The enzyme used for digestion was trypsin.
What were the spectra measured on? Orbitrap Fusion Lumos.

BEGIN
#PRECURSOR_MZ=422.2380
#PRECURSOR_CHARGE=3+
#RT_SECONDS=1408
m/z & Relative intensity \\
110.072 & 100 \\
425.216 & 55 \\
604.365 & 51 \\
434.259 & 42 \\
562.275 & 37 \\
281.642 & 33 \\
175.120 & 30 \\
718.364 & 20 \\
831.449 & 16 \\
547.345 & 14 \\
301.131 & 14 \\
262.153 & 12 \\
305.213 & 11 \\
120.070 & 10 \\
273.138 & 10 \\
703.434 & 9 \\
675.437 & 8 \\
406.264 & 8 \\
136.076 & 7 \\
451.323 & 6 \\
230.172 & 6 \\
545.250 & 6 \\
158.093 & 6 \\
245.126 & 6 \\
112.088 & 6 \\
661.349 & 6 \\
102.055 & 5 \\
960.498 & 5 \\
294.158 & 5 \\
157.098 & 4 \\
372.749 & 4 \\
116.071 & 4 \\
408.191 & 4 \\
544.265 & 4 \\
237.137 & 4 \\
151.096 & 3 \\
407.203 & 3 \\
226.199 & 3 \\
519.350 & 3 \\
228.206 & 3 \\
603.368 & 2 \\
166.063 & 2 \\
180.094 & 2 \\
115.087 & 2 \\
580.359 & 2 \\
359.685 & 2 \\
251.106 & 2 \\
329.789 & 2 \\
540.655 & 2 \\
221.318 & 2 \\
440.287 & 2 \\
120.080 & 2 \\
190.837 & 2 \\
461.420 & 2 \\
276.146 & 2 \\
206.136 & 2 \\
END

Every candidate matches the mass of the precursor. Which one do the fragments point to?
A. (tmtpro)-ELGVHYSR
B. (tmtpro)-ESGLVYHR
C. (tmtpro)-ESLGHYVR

It is A, (tmtpro)-ELGVHYSR. Compare the matched b and y ions: 13 for A, 3 for B and 3 for C.

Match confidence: 0.99
What each peak is: immonium E 102.055, immonium H 110.072, immonium R-NH3 112.088, immonium Y 136.076, int(GV) 157.098, y1-NH3 158.093, y1 175.120, int(VH) 237.137, y2-NH3 245.126, int(YS) 251.106, y2 262.153, int(HY-CO) 273.138, y4 2+ 281.642, int(GVH) 294.158, int(HY) 301.131, tag ion 305.213, y6 2+ 359.685, a1 406.264, y3-H2O 407.203, y3-NH3 408.191, y3 425.216, b1 434.259, a2 519.350, y4-H2O 544.265, y4-NH3 545.250, b2 547.345, y4 562.275, b3 604.365, y5 661.349, a4 675.437, b4 703.434, y6 718.364, y7 831.449